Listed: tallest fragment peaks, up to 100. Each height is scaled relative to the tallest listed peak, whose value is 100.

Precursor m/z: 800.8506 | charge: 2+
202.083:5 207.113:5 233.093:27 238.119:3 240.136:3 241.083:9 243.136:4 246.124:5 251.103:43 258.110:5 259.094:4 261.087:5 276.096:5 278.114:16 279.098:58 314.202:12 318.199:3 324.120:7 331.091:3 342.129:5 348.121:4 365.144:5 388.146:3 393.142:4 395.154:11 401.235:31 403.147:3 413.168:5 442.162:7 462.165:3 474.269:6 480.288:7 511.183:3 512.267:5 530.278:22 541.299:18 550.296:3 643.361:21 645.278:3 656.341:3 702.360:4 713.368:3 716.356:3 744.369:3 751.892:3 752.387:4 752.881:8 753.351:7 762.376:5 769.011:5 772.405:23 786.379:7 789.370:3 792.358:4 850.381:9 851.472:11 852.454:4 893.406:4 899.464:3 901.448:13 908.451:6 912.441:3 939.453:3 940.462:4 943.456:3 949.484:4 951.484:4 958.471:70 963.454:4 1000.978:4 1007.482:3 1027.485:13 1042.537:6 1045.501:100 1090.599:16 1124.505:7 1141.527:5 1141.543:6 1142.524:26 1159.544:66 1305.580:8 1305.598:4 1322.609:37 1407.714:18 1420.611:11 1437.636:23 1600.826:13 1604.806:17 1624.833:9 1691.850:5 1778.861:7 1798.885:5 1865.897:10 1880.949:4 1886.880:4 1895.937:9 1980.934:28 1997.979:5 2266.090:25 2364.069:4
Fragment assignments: 314.202 y2 +YK[Label:2H(4)], 401.235 y3 +S, 530.278 y4 +E, 643.361 y5 +L, 772.405 y6 +E, 901.448 y7 +E, 958.471 y8 +G, 1045.501 y9 +S, 1159.544 y10 +N, 1322.609 y11 +Y, 1437.636 y12 +D, 279.098 b2 +YD, 442.162 b3 +Y, 512.267 y4-H2O, 940.462 y8-H2O, 1027.485 y9-H2O, 1141.527 y10-H2O, 1142.524 y10-NH3, 1305.580 y11-NH3, 1420.611 y12-NH3, 261.087 b2-H2O, 251.103 a2, 202.083 internal NS, 241.083 internal EE-H2O, 243.136 internal EL, 259.094 internal EE, 278.114 internal YN, 365.144 internal YNS, 388.146 internal NSGE, 393.142 internal DYN, 403.147 internal SGEE
Assignment: YDYNSGEELESYK[Label:2H(4)]
Conf.: 99%
Other possibilities: none found
PTMs: a SILAC label on K13; Molecular formula: C70H93[2H]4N15O28; Monoisotopic mass: 1599.6879 Da; Intensity explained: 58%; Cleavages seen: 11 of 12; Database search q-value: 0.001; Source protein: Serine-threonine kinase receptor-associated protein (STRAP, Q9Y3F4); Location: 250-262; Residues the ladder does not order: Y12-K13

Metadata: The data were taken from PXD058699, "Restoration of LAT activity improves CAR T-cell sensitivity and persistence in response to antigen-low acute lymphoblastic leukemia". Source species: Homo sapiens. The protease used was trypsin. Measured on Q Exactive HF-X. Note that fragments of known charge are reported as if singly charged.